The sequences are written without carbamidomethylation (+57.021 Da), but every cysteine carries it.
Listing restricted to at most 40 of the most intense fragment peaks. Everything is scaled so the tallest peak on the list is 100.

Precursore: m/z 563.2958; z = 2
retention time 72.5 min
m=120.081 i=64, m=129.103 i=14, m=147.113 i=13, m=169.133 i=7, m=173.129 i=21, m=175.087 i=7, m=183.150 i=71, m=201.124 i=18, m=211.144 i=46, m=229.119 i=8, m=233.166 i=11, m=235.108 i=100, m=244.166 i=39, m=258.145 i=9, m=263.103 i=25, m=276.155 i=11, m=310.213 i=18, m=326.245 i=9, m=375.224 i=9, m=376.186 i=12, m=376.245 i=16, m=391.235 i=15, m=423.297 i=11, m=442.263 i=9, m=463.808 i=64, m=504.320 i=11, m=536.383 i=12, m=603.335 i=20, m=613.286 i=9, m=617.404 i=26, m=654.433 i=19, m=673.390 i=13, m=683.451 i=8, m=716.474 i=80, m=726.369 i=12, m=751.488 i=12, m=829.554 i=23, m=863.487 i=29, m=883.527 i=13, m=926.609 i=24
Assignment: DFFIDLVEK
Assignment confidence: very strong
Modified residues: none | Calculated monoisotopic mass: 1124.5754 Da | Matched intensity: 33% | Bond coverage: 5 of 8 | Protein's organism: Danio rerio | Precursor neutral mass: 1124.577 Da | Residues whose order the peaks leave open: D1-F2, F3-I4, D5-L6
Fragment annotation: y1 +K 147.113 | y2 +E 276.155 | y3 +V 375.224 | y5 +DL 603.335 | y7 +FI 863.487 | b2 +DF 263.103 | y1-H2O 129.103 | y2-H2O 258.145 | a2 235.108 | int. FID 376.186 | F immonium 120.081

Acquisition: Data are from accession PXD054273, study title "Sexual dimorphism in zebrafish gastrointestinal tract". The sample was sourced from Danio rerio. Label-free proteomics of the zebrafish gastrointestinal tract to identify proteins underlying sexual dimorphism in digestion, absorption and drug metabolism. Recorded for this sample: material: gastrointestinal tract. Proteins were cut into peptides with trypsin. Fragment spectra were generated by HCD and measured on Q Exactive HF.